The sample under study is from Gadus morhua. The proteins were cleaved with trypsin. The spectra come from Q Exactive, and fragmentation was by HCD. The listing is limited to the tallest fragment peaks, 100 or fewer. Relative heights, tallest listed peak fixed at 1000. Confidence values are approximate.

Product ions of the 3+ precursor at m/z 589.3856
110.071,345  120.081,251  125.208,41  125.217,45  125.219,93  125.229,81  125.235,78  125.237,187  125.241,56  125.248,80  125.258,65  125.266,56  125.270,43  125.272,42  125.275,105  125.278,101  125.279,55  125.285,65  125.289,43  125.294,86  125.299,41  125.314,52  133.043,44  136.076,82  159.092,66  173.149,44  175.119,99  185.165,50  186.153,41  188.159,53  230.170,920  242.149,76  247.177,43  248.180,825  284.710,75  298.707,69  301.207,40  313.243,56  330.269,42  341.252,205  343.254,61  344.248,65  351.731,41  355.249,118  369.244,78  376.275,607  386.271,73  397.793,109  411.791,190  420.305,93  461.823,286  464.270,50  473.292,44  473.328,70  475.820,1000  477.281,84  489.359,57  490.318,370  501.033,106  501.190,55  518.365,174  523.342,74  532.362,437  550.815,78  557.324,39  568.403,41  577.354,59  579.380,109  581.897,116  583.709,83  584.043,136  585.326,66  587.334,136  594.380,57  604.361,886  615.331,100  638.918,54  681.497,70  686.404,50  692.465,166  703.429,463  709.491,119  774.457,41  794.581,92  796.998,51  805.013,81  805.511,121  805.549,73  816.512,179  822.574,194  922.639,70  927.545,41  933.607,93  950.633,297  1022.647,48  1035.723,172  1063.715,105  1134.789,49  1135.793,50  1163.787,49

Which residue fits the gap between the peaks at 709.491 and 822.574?
The difference is 113.083, which corresponds to leucine or isoleucine (L/I), residue mass 113.084.

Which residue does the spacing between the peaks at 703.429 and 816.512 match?
It works out to 113.083, which fits leucine or isoleucine (L/I) (residue mass 113.084).

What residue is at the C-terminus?
Lysine, symbol K.

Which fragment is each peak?
376.28	y1 +K[TMT6plex]
490.32	y2 +N
604.36	y3 +N
703.43	y4 +V
816.51	y5 +L
386.27	b1 +[TMT6plex]-R
298.71	b3(2+) +PL
709.49	b4 +I
355.25	b4(2+)
822.57	b5 +L
411.79	b5(2+)
950.63	b6 +Q
475.82	b6(2+)
1063.72	b7 +L
532.36	b7(2+)
581.90	b8(2+) +V
638.92	b9(2+) +N
473.29	y2-NH3
587.33	y3-NH3
686.40	y4-NH3
927.55	y6-NH3
577.35	y8-NH3(2+)
579.38	b3-NH3
692.47	b4-NH3
805.55	b5-NH3
933.61	b6-NH3
681.50	a4
794.58	a5
922.64	a6
1035.72	a7
583.71	p-NH3(3+)
242.15	internal LQ
230.17	cleaved tag
584.04	p-NH3(3+) 13C

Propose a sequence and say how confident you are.
[TMT6plex]-RPLILQLVNNK[TMT6plex]
Certainty: 99%

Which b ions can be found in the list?
b1, b3, b4, b5, b6, b7, b8 and b9.